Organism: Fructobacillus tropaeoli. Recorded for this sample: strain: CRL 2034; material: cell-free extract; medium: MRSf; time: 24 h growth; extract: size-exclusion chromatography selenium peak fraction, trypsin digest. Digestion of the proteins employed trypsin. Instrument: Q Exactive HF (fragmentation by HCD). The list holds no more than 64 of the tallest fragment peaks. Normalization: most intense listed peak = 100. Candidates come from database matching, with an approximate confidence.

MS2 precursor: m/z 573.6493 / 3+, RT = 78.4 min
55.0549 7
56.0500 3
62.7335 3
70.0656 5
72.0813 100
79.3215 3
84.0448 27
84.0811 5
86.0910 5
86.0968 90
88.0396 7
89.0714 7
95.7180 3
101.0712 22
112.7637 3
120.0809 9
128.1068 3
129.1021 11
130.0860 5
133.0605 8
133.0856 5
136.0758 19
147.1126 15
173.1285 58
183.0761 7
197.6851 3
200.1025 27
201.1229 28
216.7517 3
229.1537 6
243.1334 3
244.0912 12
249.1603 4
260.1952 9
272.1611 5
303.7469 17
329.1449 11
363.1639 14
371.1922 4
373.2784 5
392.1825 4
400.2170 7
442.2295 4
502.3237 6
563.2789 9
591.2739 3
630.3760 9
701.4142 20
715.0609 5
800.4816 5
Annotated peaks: 147.1126 is y1 +K; 260.1952 is y2 +L; 373.2784 is y3 +L; 502.3237 is y4 +E; 630.3760 is y5 +Q; 701.4142 is y6 +A; 800.4816 is y7 +V; 201.1229 is b2 +TV; 272.1611 is b3 +A; 400.2170 is b4 +Q; 563.2789 is b5 +Y; 129.1021 is y1-H2O; 130.0860 is y1-NH3; 173.1285 is a2; 200.1025 is AQ internal; 243.1334 is EL internal; 244.0912 is DQ internal; 329.1449 is AQE internal; 363.1639 is AQY internal; 371.1922 is QEL internal; 392.1825 is YLD internal; 442.2295 is AQEL internal; 72.0813 is imm. V; 84.0448 is imm. E-H2O; 84.0811 is imm. K-NH3; 86.0968 is imm. L/I; 88.0396 is imm. D; 101.0712 is imm. Q; 136.0758 is imm. Y
Putative IDs:
  TVAQYLDQVAQELLK [0.99]
Modified residues: none
Share of listed intensity explained: 83%
Bond coverage: 11 of 14
Organism: Fructobacillus tropaeoli
Neutral mass: 1717.926 Da
Order not fixed by the main ion series: T1-V2, L6-Q8